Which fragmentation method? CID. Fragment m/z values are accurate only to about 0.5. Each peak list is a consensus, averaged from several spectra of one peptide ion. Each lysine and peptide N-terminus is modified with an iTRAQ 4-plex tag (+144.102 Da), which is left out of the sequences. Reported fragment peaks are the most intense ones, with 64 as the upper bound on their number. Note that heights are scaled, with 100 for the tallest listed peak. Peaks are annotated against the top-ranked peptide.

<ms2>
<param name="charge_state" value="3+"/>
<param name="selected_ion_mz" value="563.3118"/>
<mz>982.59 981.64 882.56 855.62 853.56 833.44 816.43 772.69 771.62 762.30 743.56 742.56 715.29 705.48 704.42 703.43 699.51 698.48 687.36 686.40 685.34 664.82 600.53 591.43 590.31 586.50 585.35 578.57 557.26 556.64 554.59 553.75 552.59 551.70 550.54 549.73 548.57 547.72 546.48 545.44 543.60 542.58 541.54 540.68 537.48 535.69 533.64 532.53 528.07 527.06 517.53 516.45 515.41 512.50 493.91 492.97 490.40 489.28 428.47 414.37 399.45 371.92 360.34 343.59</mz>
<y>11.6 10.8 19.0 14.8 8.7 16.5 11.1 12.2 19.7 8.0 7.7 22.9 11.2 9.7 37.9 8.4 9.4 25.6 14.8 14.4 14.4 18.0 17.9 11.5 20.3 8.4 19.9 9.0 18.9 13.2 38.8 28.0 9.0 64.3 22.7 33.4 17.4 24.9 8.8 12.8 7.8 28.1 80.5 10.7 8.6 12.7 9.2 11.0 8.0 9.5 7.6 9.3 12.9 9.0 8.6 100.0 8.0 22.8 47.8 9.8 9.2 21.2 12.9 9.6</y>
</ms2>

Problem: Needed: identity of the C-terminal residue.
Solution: Arginine [R].

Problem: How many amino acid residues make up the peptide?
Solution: Length: 14 residues.

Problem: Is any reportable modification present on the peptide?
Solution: No, none to report.

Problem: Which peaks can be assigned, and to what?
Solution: 360.34 (y3 +ANR), 489.28 (y4 +E), 590.31 (y5 +T), 704.42 (y6 +N), 833.44 (y7 +E), 414.37 (b2 +RL), 742.56 (b6), 371.92 (b6 2+), 855.62 (b7 +L), 428.47 (b7 2+), 492.97 (b8 2+ +E), 549.73 (b9 2+ +N), 600.53 (b10 2+ +T), 686.40 (y6-H2O), 687.36 (y6-NH3), 490.40 (y4 isotope), 705.48 (y6 isotope), 743.56 (b6 isotope)

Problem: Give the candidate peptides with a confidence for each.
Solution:
#1 RLASIGLENTEANR, 0.99

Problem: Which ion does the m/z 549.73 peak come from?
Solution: m/z 549.73 corresponds to b9 2+, i.e. the first 9 residues (RLASIGLEN), charge 2+.

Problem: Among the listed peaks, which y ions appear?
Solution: y3, y4, y5, y6 and y7.

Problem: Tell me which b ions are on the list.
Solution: b2, b6, b7, b8, b9 and b10.

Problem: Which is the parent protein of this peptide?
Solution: Fructose-bisphosphate aldolase 1, chloroplastic (FBA1, Q9SJU4), residues 83 to 96.